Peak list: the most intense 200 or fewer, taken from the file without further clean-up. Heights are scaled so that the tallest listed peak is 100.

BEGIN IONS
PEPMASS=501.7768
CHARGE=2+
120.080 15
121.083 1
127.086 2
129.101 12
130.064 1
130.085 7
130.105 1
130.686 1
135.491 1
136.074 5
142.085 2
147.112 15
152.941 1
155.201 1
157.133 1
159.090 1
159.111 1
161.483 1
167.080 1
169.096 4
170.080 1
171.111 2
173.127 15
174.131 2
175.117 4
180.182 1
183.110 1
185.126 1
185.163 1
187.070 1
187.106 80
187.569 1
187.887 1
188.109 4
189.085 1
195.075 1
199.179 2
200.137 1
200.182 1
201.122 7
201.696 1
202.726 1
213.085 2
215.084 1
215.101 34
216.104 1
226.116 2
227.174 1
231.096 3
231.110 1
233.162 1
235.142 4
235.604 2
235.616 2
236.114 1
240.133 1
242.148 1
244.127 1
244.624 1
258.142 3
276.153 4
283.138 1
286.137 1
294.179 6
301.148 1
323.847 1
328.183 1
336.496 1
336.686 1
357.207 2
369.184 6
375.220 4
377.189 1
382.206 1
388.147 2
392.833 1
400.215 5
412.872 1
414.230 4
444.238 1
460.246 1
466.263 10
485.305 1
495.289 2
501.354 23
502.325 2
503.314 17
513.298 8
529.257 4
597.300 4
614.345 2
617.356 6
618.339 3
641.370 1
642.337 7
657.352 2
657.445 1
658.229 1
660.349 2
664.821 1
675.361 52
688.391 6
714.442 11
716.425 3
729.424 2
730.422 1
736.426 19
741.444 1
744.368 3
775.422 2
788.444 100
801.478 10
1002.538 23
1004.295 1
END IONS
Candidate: DVLGDKVEK
Confidence in the match: near certain, 99%
Calculated monoisotopic mass: 1001.5393 Da
Precursor error: -0.3 ppm
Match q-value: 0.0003
Observed mass: 1001.539 Da
Order taken from the database: D1-V2, D5-K6
Labelled peaks: 129.101 = y1-H2O, 130.085 = y1-NH3, 130.105 = y1-H2O+i, 147.112 = y1, 171.111 = internal LG, 187.106 = a2, 188.109 = a2+i, 215.101 = b2, 216.104 = b2+i, 244.127 = internal DK, 258.142 = y2-H2O, 276.153 = y2, 286.137 = internal LGD, 301.148 = internal GDK, 328.183 = b3, 357.207 = y3-H2O, 375.220 = y3, 400.215 = internal GDKV, 414.230 = internal LGDK, 485.305 = y4-H2O, 618.339 = y5, 657.352 = y6-H2O, 675.361 = y6, 788.444 = y7, 1002.538 = precursor

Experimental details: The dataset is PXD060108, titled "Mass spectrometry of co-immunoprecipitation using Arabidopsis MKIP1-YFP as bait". Sample: Arabidopsis thaliana. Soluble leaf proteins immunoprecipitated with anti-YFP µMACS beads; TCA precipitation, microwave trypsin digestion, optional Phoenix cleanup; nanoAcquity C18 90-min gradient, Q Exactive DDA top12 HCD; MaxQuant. Conditions of this sample: strain: Col-0; extract: anti-YFP co-immunoprecipitate. The proteins were cleaved with trypsin. The mass spectrometer used for acquisition was Q Exactive. Fragment peaks have been charge-reduced to 1+ wherever their charge could be determined.